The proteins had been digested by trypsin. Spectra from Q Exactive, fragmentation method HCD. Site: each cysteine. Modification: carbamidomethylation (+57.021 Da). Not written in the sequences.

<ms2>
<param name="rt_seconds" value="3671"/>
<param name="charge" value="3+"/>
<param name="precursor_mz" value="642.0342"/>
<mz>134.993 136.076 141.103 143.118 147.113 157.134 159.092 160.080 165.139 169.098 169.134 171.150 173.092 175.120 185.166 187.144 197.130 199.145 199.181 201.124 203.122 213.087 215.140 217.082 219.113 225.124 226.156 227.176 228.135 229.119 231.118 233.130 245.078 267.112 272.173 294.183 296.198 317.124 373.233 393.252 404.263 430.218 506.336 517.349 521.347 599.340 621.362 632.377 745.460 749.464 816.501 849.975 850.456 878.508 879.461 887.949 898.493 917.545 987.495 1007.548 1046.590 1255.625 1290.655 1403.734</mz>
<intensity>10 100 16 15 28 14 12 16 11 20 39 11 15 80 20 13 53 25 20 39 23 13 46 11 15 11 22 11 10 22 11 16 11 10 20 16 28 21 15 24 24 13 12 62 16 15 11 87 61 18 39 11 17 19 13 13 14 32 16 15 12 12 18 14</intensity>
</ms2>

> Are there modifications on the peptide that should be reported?
None.

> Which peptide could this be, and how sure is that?
KPPVVIDEETALDITKR
P(correct): 0.99

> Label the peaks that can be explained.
{"175.12": "y1", "226.16": "b2", "294.18": "internal PPV", "296.20": "internal PVV", "373.23": "y6^2+", "393.25": "internal PPVV", "404.26": "y3", "506.34": "internal PPVVI", "517.35": "y4", "521.35": "b5", "621.36": "internal PPVVID", "632.38": "y5", "745.46": "y6", "749.46": "b7", "816.50": "y7", "849.98": "y15^2+", "878.51": "b8", "898.49": "y16^2+", "917.55": "y8", "1007.55": "b9", "1046.59": "y9", "1290.66": "y11", "1403.73": "y12"}

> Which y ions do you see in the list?
y1, y3, y4, y5, y6, y7, y8, y9, y11, y12, y15 and y16.